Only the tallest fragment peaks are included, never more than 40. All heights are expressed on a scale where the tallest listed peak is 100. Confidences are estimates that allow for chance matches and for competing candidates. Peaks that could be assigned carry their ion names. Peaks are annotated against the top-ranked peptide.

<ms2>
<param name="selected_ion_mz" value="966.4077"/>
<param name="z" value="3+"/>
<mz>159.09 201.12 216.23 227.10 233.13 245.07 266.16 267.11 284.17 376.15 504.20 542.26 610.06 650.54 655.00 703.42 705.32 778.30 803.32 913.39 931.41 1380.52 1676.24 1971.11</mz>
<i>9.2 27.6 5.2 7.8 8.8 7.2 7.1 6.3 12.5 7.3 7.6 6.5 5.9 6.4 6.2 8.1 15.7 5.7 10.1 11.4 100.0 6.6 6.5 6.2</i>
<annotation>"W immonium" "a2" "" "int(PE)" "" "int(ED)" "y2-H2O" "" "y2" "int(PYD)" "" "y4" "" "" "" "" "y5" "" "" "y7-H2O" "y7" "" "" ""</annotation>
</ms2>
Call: DLPYDQSTWEEDEMNIPEYEEHK
ID confidence: 0.60
Neutral mass: 2896.201 Da

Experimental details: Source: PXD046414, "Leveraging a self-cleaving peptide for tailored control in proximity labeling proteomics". The sample was obtained from Homo sapiens. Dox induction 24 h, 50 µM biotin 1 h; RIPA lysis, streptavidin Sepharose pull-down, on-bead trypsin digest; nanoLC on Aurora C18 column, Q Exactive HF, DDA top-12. Sample details: material: cells; extract: streptavidin pull-down of biotinylated proteins. Proteins were digested with trypsin. Spectra from Q Exactive HF. These are deconvoluted peaks, so an ion of higher charge, the precursor included, can appear at its 1+ m/z.